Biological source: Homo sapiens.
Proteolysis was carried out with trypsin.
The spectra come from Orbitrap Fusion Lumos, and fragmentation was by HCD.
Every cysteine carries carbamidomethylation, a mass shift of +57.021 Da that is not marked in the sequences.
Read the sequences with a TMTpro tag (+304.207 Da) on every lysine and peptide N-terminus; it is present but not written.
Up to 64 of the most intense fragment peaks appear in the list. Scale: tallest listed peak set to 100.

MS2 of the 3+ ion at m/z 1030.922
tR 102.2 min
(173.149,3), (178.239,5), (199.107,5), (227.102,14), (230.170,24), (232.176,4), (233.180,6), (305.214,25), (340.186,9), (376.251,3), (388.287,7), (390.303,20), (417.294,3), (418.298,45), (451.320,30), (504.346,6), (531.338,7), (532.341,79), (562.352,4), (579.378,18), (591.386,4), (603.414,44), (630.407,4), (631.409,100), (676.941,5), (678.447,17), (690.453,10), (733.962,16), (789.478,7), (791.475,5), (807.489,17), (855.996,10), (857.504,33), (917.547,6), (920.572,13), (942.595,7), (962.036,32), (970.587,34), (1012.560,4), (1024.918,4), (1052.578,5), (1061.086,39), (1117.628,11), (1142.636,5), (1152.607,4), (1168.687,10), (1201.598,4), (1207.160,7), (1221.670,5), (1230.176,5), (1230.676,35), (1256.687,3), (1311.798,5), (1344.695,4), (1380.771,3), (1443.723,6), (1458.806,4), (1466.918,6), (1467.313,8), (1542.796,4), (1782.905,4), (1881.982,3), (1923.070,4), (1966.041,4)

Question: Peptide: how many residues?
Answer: Residues: 19.

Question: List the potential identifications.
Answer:
1. INVPELPTPDEDNKLEVQK (confidence 99%)

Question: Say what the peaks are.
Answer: 451.320 [y(1)] | 579.378 [y(2)] | 678.447 [y(3)] | 807.489 [y(4)] | 920.572 [y(5)] | 676.941 [y(6)²⁺] | 1466.918 [y(7)] | 733.962 [y(7)²⁺] | 791.475 [y(8)²⁺] | 855.996 [y(9)²⁺] | 1923.070 [y(11)] | 962.036 [y(11)²⁺] | 1012.560 [y(12)²⁺] | 1061.086 [y(13)²⁺] | 1117.628 [y(14)²⁺] | 1230.676 [y(16)²⁺] | 418.298 [b(1)] | 532.341 [b(2)] | 631.409 [b(3)] | 857.504 [b(5)] | 970.587 [b(6)] | 1168.687 [b(8)] | 1380.771 [b(10)] | 1142.636 [b(15)²⁺] | 1207.160 [b(16)²⁺] | 1256.687 [b(17)²⁺] | 562.352 [y(2)-NH3] | 789.478 [y(4)-H2O] | 1052.578 [y(13)-NH3²⁺] | 1221.670 [y(16)-H2O²⁺] | 390.303 [a(1)] | 504.346 [a(2)] | 603.414 [a(3)] | 942.595 [a(6)] | 1024.918 [precursor-H2O³⁺] | 199.107 [internal PT] | 227.102 [internal PE] | 340.186 [internal PEL] | 305.214 [tag ion]